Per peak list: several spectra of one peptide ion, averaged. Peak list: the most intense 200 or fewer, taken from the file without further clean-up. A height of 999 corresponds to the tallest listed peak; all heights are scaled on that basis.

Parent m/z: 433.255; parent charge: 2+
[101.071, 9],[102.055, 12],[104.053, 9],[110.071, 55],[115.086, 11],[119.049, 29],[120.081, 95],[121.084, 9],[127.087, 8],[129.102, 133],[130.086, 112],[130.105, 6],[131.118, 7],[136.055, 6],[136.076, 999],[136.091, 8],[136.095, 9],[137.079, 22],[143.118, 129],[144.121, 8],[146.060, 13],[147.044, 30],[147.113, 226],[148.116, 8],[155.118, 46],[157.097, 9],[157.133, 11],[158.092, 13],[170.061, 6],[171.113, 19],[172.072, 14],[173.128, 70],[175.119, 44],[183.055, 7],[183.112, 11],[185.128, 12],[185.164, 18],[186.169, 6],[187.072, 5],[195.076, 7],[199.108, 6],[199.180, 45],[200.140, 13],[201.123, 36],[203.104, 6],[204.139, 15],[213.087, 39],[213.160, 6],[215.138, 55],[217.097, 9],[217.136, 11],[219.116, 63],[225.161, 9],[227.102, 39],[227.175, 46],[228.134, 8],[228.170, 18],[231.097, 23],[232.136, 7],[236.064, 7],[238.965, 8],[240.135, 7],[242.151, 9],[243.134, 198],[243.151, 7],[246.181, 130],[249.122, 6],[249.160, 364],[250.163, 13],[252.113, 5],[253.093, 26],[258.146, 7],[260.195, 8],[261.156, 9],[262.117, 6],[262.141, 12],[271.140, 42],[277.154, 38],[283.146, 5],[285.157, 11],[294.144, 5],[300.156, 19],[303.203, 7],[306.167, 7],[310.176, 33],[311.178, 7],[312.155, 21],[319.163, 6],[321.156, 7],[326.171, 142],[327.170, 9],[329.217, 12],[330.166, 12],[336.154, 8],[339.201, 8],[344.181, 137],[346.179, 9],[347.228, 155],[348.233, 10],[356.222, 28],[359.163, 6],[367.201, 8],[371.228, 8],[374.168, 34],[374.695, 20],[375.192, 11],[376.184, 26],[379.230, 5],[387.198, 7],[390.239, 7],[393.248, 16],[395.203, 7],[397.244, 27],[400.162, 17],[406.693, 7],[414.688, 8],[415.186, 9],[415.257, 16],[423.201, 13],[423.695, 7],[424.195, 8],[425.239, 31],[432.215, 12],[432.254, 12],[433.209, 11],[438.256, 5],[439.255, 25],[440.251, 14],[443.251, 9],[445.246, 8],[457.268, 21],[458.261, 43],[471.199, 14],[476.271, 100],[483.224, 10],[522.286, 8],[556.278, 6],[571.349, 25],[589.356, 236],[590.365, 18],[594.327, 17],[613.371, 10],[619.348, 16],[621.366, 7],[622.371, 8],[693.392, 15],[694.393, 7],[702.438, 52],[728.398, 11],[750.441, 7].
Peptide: YILETVK
Match confidence: 0.99
Modified residues: none
Calculated mass: 864.4957 Da
Backbone bonds with an ion: 6 of 6
Order not fixed by the main ion series: none
Assignments: y1 = 147.11; y2 = 246.18; y3 = 347.23; y4 = 476.27; y5 = 589.36; y6 = 702.44; b2 = 277.15; b3 = 390.24; y1-H2O = 129.10; y1-NH3 = 130.09; y2-H2O = 228.17; y3-H2O = 329.22; y4-H2O = 458.26; y5-H2O = 571.35; a2 = 249.16; internal-TV-CO = 173.13; internal-TV-H2O = 183.11; internal-IL-CO = 199.18; internal-TV = 201.12; internal-ET-CO = 203.10; internal-ET-H2O = 213.09; internal-LE-CO = 215.14; internal-IL = 227.18; internal-ET = 231.10; internal-LE = 243.13; internal-ETV-H2O = 312.16; internal-LET-H2O = 326.17; internal-ETV = 330.17; internal-LET = 344.18; internal-ILE = 356.22; internal-LETV = 443.25; internal-ILET = 457.27; imm. E = 102.06; imm. Y = 136.08; y1-H2O M+1 = 130.11; imm. Y M+1 = 137.08; y1 M+1 = 148.12; a2 M+1 = 250.16; internal-LET-H2O M+1 = 327.17; y3 M+1 = 348.23; y5 M+1 = 590.37

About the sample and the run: Derived from Escherichia coli. Ion dissociation was performed by HCD.